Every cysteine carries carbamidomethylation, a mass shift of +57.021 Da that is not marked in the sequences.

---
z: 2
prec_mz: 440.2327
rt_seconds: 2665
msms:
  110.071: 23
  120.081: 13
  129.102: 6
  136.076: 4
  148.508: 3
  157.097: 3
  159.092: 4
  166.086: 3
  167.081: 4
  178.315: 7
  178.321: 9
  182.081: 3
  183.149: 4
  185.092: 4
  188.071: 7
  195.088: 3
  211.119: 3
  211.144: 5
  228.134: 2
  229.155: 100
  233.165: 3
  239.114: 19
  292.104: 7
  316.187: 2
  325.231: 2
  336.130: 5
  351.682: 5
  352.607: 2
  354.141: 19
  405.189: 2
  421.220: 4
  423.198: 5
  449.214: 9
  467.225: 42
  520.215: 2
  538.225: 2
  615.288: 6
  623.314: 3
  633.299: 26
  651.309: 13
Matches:
- HTDLPSPL	near certain, 99%
Mods: none | Matched intensity: 73% | Backbone bonds with an ion: 5 of 7 | Measured neutral mass: 878.451 Da | Termini: one end was not made by the enzyme | Residues whose order the peaks leave open: H1-T2, P7-L8
Fragment annotation: 229.155 y2+, 316.187 y3+, 239.114 b2+, 354.141 b3+, 467.225 b4+, 651.309 b6+, 211.144 y2-H2O+, 336.130 b3-H2O+, 449.214 b4-H2O+, 633.299 b6-H2O+, 211.119 a2+, 623.314 a6+, 157.097 int PS-CO, 167.081 int PS-H2O, 185.092 int PS, 110.071 imm(H)

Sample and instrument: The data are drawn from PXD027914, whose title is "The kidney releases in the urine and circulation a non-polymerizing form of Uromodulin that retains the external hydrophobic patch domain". The origin of the sample is Homo sapiens. The sample: method: Orbitrap Fusion Lumos, chymotrypsin digest, EThcD. Proteins were digested with chymotrypsin. The method of fragmentation was HCD.